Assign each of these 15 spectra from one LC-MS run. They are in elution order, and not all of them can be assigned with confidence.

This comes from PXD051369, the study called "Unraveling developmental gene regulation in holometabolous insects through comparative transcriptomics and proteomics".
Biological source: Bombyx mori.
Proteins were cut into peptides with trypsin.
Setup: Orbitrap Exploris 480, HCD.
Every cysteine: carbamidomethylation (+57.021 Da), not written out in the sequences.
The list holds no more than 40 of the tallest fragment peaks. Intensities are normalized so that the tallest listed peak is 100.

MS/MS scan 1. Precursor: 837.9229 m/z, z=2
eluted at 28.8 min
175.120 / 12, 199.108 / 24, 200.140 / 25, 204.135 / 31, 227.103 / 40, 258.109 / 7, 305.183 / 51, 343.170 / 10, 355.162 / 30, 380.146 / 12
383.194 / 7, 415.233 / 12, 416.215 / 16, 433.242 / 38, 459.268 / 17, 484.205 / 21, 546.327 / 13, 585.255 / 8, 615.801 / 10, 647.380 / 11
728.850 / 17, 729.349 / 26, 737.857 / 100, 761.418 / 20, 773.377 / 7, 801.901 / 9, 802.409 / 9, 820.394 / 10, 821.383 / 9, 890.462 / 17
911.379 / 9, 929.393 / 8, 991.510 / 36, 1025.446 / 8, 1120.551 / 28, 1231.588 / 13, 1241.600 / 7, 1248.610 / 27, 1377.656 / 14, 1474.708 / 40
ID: AKPEQETENTIQTGK via the M+1 peak (firm)
Mods: none
Molecular formula: C69H116N20O28
Backbone bonds with an ion: 13 of 14
Identified fragments: 199.108 PE-CO internal; 200.140 b2; 204.135 y2; 227.103 PE internal; 258.109 EQ internal; 305.183 y3; 355.162 PEQ internal; 415.233 y4-H2O; 416.215 y4-NH3; 433.242 y4; 484.205 PEQE internal; 546.327 y5; 585.255 PEQET internal; 615.801 y11-H2O^2; 647.380 y6; 728.850 y13-H2O^2; 729.349 y13-NH3^2; 737.857 y13^2; 761.418 y7; 801.901 y14^2; 802.409 y14^2 13C; 890.462 y8; 991.510 y9; 1120.551 y10; 1231.588 y11-NH3; 1241.600 b11; 1248.610 y11; 1377.656 y12; 1474.708 y13

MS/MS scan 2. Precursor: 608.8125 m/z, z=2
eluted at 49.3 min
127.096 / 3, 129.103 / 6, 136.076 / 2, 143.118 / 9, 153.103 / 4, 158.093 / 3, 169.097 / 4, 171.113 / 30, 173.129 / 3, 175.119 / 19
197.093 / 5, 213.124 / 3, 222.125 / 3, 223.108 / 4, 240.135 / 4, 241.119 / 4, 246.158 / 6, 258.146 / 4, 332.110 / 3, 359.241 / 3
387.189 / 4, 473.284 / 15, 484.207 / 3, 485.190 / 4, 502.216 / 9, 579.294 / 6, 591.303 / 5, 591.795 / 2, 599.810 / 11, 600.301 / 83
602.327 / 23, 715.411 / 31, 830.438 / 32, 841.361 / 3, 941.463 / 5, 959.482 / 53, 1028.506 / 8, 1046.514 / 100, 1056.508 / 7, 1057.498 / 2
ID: [+42.0106]-KSEDIENLAR (good)
Mods: acetylation on the N-terminus
Molecular formula: C50H85N15O20
Backbone bonds with an ion: 9 of 9
Identified fragments: 143.118 a1; 158.093 y1-NH3; 171.113 b1; 175.119 y1; 240.135 b2-H2O; 241.119 b2-NH3; 246.158 y2; 258.146 b2; 332.110 SED internal; 359.241 y3; 387.189 b3; 473.284 y4; 484.207 b4-H2O; 485.190 b4-NH3; 502.216 b4; 599.810 prec-H2O^2; 600.301 prec-NH3^2; 602.327 y5; 715.411 y6; 830.438 y7; 841.361 b7-NH3; 941.463 y8-H2O; 959.482 y8; 1028.506 y9-H2O; 1046.514 y9

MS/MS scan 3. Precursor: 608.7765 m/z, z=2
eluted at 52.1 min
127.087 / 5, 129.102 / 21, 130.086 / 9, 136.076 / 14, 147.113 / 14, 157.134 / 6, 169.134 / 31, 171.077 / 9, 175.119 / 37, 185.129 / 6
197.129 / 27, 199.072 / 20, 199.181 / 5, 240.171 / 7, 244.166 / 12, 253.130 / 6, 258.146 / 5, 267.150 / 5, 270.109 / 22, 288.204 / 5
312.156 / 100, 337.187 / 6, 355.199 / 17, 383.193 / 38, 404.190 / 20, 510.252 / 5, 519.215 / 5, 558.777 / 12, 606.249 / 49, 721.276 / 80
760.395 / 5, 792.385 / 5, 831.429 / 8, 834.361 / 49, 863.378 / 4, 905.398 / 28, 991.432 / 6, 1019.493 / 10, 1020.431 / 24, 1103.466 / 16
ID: [+26.0157]-LGDALDSDNDR (fair)
Identified fragments: 157.134 AL-CO internal; 169.134 a2; 175.119 y1; 185.129 AL internal; 197.129 b2; 312.156 b3; 355.199 a4; 383.193 b4; 404.190 y3; 519.215 y4; 606.249 y5; 721.276 y6; 834.361 y7; 905.398 y8; 1020.431 y9

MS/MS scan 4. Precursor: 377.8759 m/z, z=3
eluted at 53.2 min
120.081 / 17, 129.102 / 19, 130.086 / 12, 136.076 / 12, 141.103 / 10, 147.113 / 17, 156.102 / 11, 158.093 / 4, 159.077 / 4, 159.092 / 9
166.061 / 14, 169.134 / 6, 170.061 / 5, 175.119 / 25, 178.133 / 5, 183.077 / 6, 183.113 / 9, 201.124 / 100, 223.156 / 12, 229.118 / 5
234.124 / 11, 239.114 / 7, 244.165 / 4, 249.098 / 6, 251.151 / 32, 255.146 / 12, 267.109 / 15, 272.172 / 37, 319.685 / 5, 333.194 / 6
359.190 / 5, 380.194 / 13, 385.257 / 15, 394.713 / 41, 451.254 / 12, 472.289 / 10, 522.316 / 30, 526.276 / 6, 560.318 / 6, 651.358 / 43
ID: DILHEHLPR via the M+2 peak (good)
Mods: none
Molecular formula: C50H80N16O14
Backbone bonds with an ion: 7 of 8
Identified fragments: 158.093 y1-NH3; 175.119 y1; 201.124 a2; 223.156 LH-CO internal; 229.118 b2; 239.114 HE-CO internal; 249.098 HE-H2O internal; 251.151 LH internal; 255.146 y2-NH3; 267.109 HE internal; 272.172 y2; 380.194 LHE internal; 385.257 y3; 394.713 y6^2; 451.254 y7^2; 522.316 y4; 651.358 y5

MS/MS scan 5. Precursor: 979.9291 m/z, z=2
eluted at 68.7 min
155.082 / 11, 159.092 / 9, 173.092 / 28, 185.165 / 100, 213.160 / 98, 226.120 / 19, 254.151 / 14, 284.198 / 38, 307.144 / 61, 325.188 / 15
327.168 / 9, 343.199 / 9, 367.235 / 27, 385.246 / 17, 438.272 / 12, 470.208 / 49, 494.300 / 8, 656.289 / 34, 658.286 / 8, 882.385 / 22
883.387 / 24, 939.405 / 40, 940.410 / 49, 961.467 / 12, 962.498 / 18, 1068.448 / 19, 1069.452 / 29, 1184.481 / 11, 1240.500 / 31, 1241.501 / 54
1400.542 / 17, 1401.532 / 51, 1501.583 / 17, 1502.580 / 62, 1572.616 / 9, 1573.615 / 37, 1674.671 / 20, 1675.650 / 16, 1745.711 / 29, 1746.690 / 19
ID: IVATATCGDEGPEWYCK via the M+2 peak (firm)
Mods: only the fixed ones
Molecular formula: C84H125N21O29S2
Backbone bonds with an ion: 12 of 16
Identified fragments: 155.082 GP internal; 159.092 Imm-W; 173.092 AT internal; 185.165 a2; 213.160 b2; 284.198 b3; 307.144 y2; 343.199 VATA internal; 367.235 b4-H2O; 385.246 b4; 438.272 b5-H2O; 470.208 y3; 656.289 y4; 882.385 y6; 883.387 y6 13C; 939.405 y7; 940.410 y7 13C; 1068.448 y8; 1069.452 y8 13C; 1240.500 y10; 1241.501 y10 13C; 1400.542 y11; 1501.583 y12; 1502.580 y12 13C; 1572.616 y13; 1573.615 y13 13C

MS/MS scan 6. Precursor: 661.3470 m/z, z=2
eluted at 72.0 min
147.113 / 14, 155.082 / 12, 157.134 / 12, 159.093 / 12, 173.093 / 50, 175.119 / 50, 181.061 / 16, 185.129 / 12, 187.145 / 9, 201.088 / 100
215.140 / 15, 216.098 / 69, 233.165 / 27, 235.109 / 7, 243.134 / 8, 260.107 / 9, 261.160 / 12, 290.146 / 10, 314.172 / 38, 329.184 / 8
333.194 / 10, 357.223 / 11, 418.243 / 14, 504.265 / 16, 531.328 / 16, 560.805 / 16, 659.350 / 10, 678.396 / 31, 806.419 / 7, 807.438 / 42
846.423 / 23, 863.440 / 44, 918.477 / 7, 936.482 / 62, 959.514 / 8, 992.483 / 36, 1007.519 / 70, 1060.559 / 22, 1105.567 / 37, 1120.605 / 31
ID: AELAEEFLKDR via the M+1 peak (firm)
Mods: none
Molecular formula: C58H93N15O20
Backbone bonds with an ion: 9 of 10
Identified fragments: 157.134 LA-CO internal; 173.093 a2; 175.119 y1; 185.129 LA internal; 201.088 b2; 215.140 EL-CO internal; 233.165 FL-CO internal; 243.134 EL internal; 261.160 FL internal; 290.146 y2; 314.172 b3; 418.243 y3; 504.265 y8^2; 531.328 y4; 560.805 y9^2; 678.396 y5; 807.438 y6; 918.477 y7-H2O; 936.482 y7; 1007.519 y8; 1120.605 y9

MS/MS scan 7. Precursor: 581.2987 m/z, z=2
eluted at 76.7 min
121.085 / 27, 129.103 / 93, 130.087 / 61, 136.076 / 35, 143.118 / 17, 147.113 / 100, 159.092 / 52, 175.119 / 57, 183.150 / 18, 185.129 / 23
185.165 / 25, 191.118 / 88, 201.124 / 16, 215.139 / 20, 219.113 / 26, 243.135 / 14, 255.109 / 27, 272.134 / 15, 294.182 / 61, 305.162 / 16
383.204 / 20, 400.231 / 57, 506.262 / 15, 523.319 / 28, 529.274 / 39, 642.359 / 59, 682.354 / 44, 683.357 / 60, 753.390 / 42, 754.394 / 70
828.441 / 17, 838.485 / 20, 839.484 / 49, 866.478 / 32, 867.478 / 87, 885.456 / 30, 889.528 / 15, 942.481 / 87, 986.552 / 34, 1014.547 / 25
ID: AFGGWIEPQR via the M+1 peak (firm)
Mods: none
Molecular formula: C54H77N15O14
Backbone bonds with an ion: 7 of 9
Identified fragments: 159.092 Imm-W; 175.119 y1; 191.118 a2; 219.113 b2; 383.204 y3-NH3; 400.231 y3; 529.274 y4; 642.359 y5; 828.441 y6; 885.456 y7; 942.481 y8

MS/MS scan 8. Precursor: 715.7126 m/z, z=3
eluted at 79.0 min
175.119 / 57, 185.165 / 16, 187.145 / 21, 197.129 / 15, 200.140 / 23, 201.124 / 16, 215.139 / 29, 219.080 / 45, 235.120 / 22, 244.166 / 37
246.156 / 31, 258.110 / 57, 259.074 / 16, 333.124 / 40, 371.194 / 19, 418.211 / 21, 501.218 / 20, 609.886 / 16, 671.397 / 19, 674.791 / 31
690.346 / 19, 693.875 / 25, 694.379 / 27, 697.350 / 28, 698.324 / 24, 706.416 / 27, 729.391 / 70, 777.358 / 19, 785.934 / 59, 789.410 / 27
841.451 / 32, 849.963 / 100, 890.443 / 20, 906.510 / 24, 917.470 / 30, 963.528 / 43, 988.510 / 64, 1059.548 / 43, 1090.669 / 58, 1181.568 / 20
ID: AM[+15.9949]NIQLATSEINTLRPEAR via the M+1 peak (good)
Mods: oxidation on M2
Molecular formula: C89H154N28O31S
Backbone bonds with an ion: 8 of 18
Identified fragments: 175.119 y1; 187.145 TL-CO internal; 197.129 TL-H2O internal; 215.139 TL internal; 219.080 b2; 246.156 y2; 333.124 b3; 693.875 y12^2; 694.379 y12^2 13C; 729.391 y13^2; 785.934 y14^2; 841.451 y15-NH3^2; 849.963 y15^2; 906.510 y16^2; 963.528 y17^2

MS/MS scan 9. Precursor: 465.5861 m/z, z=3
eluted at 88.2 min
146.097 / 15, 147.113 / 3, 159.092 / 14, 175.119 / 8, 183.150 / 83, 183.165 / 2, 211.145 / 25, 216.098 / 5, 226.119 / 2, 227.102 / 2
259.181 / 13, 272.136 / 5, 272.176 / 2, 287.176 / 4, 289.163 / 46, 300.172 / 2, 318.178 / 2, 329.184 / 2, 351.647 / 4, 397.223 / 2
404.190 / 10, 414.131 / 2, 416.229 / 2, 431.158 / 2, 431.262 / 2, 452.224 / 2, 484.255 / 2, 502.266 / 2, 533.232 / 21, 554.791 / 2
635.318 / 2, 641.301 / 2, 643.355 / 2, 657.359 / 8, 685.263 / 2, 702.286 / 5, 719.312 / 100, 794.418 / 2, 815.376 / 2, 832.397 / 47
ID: [+26.0157]-IFSQVHPELGNK (tentative)
Identified fragments: 147.113 y1; 259.181 a2; 287.176 b2; 318.178 y3; 329.184 y6^2; 431.262 y4; 484.255 b4-H2O; 502.266 b4; 554.791 y10^2; 657.359 y6; 794.418 y7

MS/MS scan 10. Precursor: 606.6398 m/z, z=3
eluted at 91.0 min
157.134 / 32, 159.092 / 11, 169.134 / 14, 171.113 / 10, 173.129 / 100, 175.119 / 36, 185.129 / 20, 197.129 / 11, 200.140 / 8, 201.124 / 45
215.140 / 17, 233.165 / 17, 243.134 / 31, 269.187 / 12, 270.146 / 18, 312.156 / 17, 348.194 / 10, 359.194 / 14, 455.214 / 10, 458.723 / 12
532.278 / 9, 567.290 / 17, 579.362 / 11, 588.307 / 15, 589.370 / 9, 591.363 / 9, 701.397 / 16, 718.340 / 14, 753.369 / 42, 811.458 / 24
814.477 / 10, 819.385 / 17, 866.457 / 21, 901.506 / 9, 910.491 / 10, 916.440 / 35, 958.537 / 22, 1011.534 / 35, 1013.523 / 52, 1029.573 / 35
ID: LEVPVDTFPTGEEVER via the M+1 peak (good)
Mods: none
Molecular formula: C80H125N19O29
Backbone bonds with an ion: 6 of 15
Identified fragments: 175.119 y1; 215.140 a2; 243.134 b2; 458.723 y8^2; 532.278 y4; 718.340 y6; 819.385 y7; 916.440 y8

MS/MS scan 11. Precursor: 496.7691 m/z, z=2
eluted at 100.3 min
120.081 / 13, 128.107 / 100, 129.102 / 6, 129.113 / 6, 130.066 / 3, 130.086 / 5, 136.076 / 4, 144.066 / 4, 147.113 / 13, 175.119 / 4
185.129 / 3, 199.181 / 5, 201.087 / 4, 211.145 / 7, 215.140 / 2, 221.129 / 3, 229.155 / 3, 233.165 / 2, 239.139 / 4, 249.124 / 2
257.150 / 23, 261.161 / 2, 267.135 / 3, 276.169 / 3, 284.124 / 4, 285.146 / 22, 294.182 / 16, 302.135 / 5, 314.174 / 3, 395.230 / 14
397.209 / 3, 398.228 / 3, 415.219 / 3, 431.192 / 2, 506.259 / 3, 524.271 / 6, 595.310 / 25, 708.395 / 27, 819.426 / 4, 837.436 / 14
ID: [+42.0106]-LEIAETFK (good)
Mods: acetylation on the N-terminus
Molecular formula: C46H73N9O15
Backbone bonds with an ion: 7 of 7
Identified fragments: 120.081 Imm-F; 128.107 a1; 129.102 y1-H2O; 130.086 y1-NH3; 147.113 y1; 185.129 IA internal; 201.087 AE internal; 221.129 TF-CO internal; 249.124 TF internal; 257.150 a2; 267.135 b2-H2O; 276.169 y2-H2O; 284.124 AET-H2O internal; 285.146 b2; 294.182 y2; 302.135 AET internal; 314.174 EIA internal; 395.230 y3; 398.228 b3; 415.219 IAET internal; 506.259 y4-H2O; 524.271 y4; 595.310 y5; 708.395 y6; 819.426 y7-H2O; 837.436 y7

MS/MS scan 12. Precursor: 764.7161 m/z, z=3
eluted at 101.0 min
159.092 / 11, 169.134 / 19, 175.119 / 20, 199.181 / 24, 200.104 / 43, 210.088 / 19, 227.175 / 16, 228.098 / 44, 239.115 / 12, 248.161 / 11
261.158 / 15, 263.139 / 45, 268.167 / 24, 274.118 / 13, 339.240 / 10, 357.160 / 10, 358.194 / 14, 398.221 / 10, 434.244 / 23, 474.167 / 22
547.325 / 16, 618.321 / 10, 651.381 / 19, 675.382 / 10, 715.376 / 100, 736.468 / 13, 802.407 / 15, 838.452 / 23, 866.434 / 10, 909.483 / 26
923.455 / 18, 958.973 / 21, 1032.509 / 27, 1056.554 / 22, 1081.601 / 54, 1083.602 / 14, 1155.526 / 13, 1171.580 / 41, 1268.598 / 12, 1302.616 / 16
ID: SWSTEVYCPVPGLVPTAPSSR via the M+2 peak (fair)
Identified fragments: 159.092 Imm-W; 175.119 y1; 268.167 PGL internal; 274.118 b2; 357.160 CPV internal; 358.194 y7^2; 618.321 y6; 715.376 y7; 1081.601 y11

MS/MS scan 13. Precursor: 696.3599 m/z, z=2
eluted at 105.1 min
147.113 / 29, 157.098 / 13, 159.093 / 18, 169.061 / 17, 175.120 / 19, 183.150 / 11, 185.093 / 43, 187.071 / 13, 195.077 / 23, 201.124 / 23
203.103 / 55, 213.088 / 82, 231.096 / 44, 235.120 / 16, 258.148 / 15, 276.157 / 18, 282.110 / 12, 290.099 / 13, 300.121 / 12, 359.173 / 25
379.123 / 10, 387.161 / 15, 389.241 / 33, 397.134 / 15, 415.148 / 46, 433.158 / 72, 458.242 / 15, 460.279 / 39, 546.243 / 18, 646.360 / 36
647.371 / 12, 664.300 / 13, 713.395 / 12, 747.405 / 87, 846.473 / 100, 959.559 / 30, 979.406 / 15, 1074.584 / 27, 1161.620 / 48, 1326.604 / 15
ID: [+42.0106]-TSSDIVTWALEK (good)
Mods: acetylation on the N-terminus
Molecular formula: C62H98N14O22
Backbone bonds with an ion: 10 of 11
Identified fragments: 147.113 y1; 159.093 Imm-W; 201.124 VT internal; 203.103 a2; 213.088 b2-H2O; 231.096 b2; 258.148 y2-H2O; 276.157 y2; 290.099 SSD internal; 300.121 b3-H2O; 359.173 TWA internal; 389.241 y3; 415.148 b4-H2O; 433.158 b4; 458.242 VTWA internal; 460.279 y4; 546.243 b5; 646.360 y5; 747.405 y6; 846.473 y7; 959.559 y8; 1074.584 y9; 1161.620 y10

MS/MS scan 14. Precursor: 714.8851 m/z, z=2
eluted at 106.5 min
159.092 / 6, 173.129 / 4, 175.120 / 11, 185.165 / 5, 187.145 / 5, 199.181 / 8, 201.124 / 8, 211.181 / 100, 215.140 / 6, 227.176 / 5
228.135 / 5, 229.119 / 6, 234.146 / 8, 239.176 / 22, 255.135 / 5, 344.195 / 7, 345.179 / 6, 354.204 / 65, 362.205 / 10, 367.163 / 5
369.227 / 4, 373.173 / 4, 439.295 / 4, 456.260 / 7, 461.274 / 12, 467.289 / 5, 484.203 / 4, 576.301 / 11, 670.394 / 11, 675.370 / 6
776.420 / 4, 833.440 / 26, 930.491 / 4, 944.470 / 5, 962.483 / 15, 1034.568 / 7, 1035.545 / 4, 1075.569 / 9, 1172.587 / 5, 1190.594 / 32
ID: [+26.0157]-VIDLEGTVDVQSK (good)
Mods: an acetaldehyde adduct on the N-terminus
Backbone bonds with an ion: 10 of 12
Identified fragments: 173.129 TV-CO internal; 201.124 TV internal; 211.181 a2; 228.135 VQ internal; 229.119 ID internal; 234.146 y2; 239.176 b2; 344.195 y3-H2O; 345.179 y3-NH3; 354.204 b3; 362.205 y3; 373.173 GTVD internal; 439.295 a4; 461.274 y4; 467.289 b4; 576.301 y5; 675.370 y6; 776.420 y7; 833.440 y8; 944.470 y9-H2O; 962.483 y9; 1075.569 y10; 1172.587 y11-H2O; 1190.594 y11

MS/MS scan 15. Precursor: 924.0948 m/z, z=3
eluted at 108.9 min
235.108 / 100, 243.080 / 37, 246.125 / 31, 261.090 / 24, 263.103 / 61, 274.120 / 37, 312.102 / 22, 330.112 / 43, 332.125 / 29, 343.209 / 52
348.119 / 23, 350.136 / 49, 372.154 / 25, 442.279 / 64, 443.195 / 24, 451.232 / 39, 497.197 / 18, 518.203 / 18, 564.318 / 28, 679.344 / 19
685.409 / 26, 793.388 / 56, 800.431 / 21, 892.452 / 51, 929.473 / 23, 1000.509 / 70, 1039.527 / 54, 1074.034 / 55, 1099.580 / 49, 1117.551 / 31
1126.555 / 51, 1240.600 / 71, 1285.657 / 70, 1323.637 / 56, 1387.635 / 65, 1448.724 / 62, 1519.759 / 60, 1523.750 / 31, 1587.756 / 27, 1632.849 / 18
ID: DFSWSPSDNTLAYWVAEDKDVPAR via the M+1 peak (good)
Mods: none
Molecular formula: C125H177N31O41
Backbone bonds with an ion: 15 of 23
Identified fragments: 235.108 a2; 246.125 SW-CO internal; 263.103 b2; 274.120 SW internal; 332.125 b3-H2O; 343.209 y3; 350.136 b3; 442.279 y4; 518.203 b4-H2O; 685.409 y6; 800.431 y7; 929.473 y8; 1000.509 y9; 1074.034 y19^2; 1099.580 y10; 1117.551 y20^2; 1285.657 y11; 1448.724 y12; 1519.759 y13; 1632.849 y14